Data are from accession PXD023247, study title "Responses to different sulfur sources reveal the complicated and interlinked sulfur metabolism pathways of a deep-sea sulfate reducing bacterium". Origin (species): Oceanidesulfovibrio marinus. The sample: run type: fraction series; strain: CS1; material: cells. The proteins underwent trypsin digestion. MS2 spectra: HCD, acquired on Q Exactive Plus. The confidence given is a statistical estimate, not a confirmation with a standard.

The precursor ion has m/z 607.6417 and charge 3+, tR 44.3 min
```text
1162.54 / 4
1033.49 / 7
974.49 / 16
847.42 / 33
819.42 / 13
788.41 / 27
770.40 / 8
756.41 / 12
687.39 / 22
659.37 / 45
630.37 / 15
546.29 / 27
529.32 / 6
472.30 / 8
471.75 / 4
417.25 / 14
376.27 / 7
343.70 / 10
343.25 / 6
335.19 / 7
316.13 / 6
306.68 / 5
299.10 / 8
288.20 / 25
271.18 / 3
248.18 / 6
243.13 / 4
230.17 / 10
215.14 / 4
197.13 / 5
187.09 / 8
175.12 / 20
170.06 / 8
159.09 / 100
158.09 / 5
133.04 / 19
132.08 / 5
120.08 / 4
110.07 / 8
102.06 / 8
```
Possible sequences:
  [TMT6plex]-LEGTGC[Carbamidomethyl]WELEELR | almost certain, 99%
Mods: a TMT 6/10/11-plex tag on the N-terminus and carbamidomethylation on C6 | Chemical formula: C76[13C]4H126N19[15N]O26S | Calculated mass: 1819.8977 Da | Mass error: +3.0 ppm | Backbone bonds with an ion: 12 of 12 | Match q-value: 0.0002 | Precursor neutral mass: 1819.903 Da
Explained peaks:
- 102.06: E immonium
- 133.04: C(cam) immonium
- 158.09: y1-NH3
- 159.09: W immonium
- 175.12: y1
- 215.14: int EL-CO
- 230.17: whole tag
- 243.13: int EL
- 271.18: y2-NH3
- 288.20: y2
- 316.13: int WE
- 343.25: b1
- 417.25: y3
- 472.30: b2
- 529.32: b3
- 546.29: y4
- 630.37: b4
- 659.37: y5
- 687.39: b5
- 770.40: y6-H2O
- 788.41: y6
- 819.42: a6
- 847.42: b6
- 974.49: y7
- 1162.54: b8